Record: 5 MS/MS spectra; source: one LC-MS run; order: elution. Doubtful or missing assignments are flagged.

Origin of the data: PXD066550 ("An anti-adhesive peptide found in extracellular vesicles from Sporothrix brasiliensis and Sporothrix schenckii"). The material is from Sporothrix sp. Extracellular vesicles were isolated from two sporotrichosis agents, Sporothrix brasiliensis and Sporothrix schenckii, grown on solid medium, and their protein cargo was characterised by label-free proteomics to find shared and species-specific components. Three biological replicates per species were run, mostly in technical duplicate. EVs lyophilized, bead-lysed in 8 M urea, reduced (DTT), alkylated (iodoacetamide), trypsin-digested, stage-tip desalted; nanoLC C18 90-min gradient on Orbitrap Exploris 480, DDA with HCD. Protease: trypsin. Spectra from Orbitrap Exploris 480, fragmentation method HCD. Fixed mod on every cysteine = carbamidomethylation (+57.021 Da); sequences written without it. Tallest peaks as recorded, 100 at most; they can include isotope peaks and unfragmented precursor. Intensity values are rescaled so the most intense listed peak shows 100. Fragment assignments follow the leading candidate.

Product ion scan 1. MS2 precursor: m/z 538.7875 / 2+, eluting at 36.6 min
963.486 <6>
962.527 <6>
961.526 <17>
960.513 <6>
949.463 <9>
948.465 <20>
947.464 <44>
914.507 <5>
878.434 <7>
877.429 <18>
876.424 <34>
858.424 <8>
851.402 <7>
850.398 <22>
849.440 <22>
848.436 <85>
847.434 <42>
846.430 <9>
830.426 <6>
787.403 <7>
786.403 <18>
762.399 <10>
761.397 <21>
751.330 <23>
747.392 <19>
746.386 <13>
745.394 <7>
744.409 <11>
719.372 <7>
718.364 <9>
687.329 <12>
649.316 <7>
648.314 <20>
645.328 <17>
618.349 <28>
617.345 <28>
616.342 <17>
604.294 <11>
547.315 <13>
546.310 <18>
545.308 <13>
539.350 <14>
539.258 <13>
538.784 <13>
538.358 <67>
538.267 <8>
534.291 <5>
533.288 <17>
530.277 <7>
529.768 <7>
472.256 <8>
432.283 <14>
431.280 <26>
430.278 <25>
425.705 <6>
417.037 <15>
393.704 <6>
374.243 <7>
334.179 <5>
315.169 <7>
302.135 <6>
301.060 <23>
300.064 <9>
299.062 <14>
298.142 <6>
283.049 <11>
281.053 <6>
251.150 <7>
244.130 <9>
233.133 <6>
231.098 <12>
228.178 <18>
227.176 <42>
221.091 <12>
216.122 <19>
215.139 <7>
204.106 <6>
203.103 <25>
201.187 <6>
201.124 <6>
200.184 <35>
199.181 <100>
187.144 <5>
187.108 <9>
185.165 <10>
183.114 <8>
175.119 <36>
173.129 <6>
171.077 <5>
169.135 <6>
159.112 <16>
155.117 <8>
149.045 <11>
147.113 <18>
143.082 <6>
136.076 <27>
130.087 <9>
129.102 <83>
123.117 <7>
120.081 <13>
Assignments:
y1 +R	175.119
y4 +LNM	533.288
y5 +D	648.314
y6 +I	761.397
y7 +D	876.424
y8 +A	947.464
b3 +KAD	315.169
y7-H2O	858.424
b2-NH3	183.114
b3-NH3	298.142
precursor-NH3^2	529.768
y4 13C	534.291
y5 13C	649.316
y6 13C	762.399
y7 13C	877.429
y7 13C2	878.434
y8 13C	948.465
y8 13C2	949.463
Candidates, best first:
1. KADIDLNMR at M+1 90%
Modifications: none; Intensity explained: 17%; Observed mass: 1075.560 Da (M+1 peak); Order not shown by the fragments: L6-M8

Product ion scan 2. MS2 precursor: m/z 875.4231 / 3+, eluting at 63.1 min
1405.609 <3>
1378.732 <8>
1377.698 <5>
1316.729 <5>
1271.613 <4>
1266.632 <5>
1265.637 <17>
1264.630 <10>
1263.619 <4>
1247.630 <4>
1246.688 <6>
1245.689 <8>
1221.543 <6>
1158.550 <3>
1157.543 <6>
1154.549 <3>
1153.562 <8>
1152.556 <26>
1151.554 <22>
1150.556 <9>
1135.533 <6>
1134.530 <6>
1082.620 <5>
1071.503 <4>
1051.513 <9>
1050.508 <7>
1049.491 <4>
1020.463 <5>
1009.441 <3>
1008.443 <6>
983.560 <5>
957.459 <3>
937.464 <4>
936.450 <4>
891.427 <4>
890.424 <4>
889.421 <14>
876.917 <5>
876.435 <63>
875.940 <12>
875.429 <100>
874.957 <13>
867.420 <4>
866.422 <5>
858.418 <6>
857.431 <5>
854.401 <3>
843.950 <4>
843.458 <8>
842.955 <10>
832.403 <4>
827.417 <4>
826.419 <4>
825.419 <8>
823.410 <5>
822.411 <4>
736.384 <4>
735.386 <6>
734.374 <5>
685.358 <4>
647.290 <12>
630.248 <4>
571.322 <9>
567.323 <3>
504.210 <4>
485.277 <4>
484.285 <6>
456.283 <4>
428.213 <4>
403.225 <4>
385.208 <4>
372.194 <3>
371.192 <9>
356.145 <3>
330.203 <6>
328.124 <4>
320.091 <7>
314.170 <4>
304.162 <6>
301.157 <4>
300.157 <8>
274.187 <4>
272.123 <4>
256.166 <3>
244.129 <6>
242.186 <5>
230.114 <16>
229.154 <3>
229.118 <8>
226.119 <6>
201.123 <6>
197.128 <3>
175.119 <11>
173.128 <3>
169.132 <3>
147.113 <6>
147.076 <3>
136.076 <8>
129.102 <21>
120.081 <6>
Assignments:
y1 +R	175.119
y2 +E	304.162
y3 +V	403.225
y5 +PA	571.322
y6 +N	685.358
y7 +M[+15.9949]	832.403
y8 +G	889.421
y9 +M	1020.463
y11 +SN	1221.543
b2 +LK	242.186
y8-CH4SO	825.419
y11-CH4SO	1157.543
b10-H2O	1071.503
b12-H2O	1271.613
b22-H2O^2	1151.554
Y immonium	136.076
y8-CH4SO 13C	826.419
y8-CH4SO 13C2	827.417
y8 13C	890.424
y8 13C2	891.427
y11-CH4SO 13C	1158.550
Candidates, best first:
1. LKPEEYQGGSISISNMGM[+15.9949]NPAVER at M+1 90%
Modifications: oxidation on M18; Intensity explained: 18%; Observed mass: 2623.247 Da (M+1 peak); Order not shown by the fragments: L1-K2, P3-I13, S14-N15, P20-A21

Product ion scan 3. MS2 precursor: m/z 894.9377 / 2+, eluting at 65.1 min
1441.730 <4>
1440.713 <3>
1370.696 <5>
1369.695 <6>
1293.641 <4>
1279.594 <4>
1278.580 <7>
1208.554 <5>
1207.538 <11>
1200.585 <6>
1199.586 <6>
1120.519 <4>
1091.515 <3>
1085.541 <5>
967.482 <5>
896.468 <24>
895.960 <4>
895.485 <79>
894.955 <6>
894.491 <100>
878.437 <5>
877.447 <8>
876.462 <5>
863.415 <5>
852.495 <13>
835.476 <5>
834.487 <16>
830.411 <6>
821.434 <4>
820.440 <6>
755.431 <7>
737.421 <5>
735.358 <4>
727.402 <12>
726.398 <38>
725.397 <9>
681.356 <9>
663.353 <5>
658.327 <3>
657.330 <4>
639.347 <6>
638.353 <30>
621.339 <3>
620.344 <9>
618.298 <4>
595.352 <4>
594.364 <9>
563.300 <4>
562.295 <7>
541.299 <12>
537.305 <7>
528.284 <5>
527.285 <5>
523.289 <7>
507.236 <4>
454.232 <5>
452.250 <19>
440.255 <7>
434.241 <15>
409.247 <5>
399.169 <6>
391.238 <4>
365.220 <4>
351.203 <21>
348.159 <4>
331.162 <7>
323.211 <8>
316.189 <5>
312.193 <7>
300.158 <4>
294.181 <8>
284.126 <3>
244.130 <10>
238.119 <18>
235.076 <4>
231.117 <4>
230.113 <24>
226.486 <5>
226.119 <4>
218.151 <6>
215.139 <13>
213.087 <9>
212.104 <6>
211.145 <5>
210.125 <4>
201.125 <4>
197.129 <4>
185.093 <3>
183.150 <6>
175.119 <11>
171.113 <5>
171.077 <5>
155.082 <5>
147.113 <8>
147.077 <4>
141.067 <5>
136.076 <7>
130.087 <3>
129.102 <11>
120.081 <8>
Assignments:
y1 +K	147.113
y2 +A	218.151
y3 +F	365.220
y4 +Y	528.284
y9	1085.541
y10 +N	1199.586
y12 +GL	1369.695
y13 +A	1440.713
b2 +IS	201.125
b3 +M[+15.9949]	348.159
y1-H2O	129.102
y1-NH3	130.087
b7-CH4SO	639.347
F immonium	120.081
Y immonium	136.076
y10 13C	1200.585
y12 13C	1370.696
Candidates, best first:
1. ISM[+15.9949]AGLNTNNIDYFAK at M+1 90%
Modifications: oxidation on M3; Intensity explained: 11%; Observed mass: 1787.861 Da (M+1 peak); Order not shown by the fragments: I1-S2, G5-L6, T8-D12

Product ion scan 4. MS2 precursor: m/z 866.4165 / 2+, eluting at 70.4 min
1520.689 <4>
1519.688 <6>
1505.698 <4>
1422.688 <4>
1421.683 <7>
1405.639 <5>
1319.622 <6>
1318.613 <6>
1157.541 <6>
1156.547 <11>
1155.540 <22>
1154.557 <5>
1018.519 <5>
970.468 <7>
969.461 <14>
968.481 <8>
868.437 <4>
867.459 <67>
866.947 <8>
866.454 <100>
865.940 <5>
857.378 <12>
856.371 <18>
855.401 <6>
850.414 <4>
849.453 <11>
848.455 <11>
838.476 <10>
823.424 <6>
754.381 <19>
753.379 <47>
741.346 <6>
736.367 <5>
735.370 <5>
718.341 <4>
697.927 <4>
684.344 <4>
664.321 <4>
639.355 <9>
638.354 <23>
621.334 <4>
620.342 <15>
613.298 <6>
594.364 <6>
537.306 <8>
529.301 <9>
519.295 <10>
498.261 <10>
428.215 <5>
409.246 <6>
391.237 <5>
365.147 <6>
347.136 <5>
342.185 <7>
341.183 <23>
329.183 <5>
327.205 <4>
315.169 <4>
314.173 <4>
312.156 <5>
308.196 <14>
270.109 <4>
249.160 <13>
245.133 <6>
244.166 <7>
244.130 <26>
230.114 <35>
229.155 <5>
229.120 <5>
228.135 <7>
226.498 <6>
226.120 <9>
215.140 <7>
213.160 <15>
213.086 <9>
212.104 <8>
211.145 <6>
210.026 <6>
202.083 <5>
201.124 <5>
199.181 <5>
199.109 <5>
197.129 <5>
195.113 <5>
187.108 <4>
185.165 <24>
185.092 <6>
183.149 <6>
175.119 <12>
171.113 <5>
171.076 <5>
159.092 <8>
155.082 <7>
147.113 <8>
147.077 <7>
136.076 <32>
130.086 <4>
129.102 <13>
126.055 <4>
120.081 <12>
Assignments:
y1 +K	147.113
y4 +STY	498.261
y5 +D	613.298
y6 +Q	741.346
y7 +N[+0.9840]	856.371
y8 +I	969.461
y9 +W	1155.540
y10 +Y	1318.613
y11 +S	1405.639
y12 +N	1519.688
b2 +VL	213.160
b3 +N	327.205
y1-H2O	129.102
y1-NH3	130.086
a2	185.165
internal LNS	315.169
internal NSY-H2O	347.136
internal NSY	365.147
Y immonium	136.076
W immonium	159.092
y7 13C	857.378
y8 13C	970.468
y9 13C	1156.547
y9 13C2	1157.541
y10 13C	1319.622
y12 13C	1520.689
Candidates, best first:
1. VLNSYWIN[+0.9840]QDSTYK 98%
Modifications: deamidation on N8; Intensity explained: 25%; Observed mass: 1730.818 Da; Order not shown by the fragments: V1-L2, S11-Y13

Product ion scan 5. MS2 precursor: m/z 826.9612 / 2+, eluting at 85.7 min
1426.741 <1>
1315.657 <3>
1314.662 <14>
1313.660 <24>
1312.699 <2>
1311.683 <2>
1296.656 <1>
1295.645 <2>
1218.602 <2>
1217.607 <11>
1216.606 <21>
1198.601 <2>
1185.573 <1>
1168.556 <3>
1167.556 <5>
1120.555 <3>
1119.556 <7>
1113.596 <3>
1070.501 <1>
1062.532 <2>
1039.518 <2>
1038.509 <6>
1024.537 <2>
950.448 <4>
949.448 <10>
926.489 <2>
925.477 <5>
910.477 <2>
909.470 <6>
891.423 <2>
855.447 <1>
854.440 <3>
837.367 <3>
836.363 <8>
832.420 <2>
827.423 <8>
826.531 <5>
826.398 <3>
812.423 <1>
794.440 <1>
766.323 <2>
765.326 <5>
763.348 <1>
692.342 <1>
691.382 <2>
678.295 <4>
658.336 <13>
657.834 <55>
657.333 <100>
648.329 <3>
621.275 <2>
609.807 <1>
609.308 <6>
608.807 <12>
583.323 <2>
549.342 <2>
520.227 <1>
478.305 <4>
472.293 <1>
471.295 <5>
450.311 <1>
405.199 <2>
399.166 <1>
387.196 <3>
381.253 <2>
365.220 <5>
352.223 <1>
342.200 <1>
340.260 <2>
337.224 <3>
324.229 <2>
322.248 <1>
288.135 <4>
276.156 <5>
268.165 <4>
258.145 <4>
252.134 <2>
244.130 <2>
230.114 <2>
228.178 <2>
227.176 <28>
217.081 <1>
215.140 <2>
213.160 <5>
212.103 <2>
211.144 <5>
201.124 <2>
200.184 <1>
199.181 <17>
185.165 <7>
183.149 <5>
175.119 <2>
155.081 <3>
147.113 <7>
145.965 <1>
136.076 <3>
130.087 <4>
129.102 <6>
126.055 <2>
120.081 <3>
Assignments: -
Candidates, best first: no reliable match
Observed mass: 1651.908 Da